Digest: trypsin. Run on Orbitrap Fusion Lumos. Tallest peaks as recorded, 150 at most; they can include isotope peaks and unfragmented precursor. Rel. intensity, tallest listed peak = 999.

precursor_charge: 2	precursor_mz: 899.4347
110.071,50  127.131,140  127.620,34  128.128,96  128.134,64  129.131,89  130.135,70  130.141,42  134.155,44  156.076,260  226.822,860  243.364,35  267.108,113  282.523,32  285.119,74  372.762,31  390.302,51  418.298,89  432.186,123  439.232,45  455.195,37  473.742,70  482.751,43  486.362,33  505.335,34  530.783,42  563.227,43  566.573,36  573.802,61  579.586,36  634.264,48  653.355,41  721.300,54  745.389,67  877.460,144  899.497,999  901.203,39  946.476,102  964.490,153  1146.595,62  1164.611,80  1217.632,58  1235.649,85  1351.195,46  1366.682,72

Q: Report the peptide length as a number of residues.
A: 13 residues.

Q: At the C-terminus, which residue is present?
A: Histidine (H).

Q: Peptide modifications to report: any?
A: Yes, the peptide carries a TMTpro tag on the N-terminus.

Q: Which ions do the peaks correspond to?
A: 110.071 (H immonium) | 127.131 (reporter) | 128.128 (reporter) | 128.134 (reporter) | 129.131 (reporter) | 130.135 (reporter) | 130.141 (reporter) | 134.155 (reporter) | 156.076 (y1) | 267.108 (y2-H2O) | 285.119 (y2) | 390.302 (a1) | 418.298 (b1) | 432.186 (y3) | 505.335 (b2) | 563.227 (y4) | 634.264 (y5) | 721.300 (y6) | 877.460 (b5) | 946.476 (b6-H2O) | 964.490 (b6) | 1146.595 (b8-H2O) | 1164.611 (b8) | 1217.632 (b9-H2O) | 1235.649 (b9) | 1366.682 (b10)

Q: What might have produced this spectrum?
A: (tmtpro)-ISNEESISAMFEH
ID confidence: 99%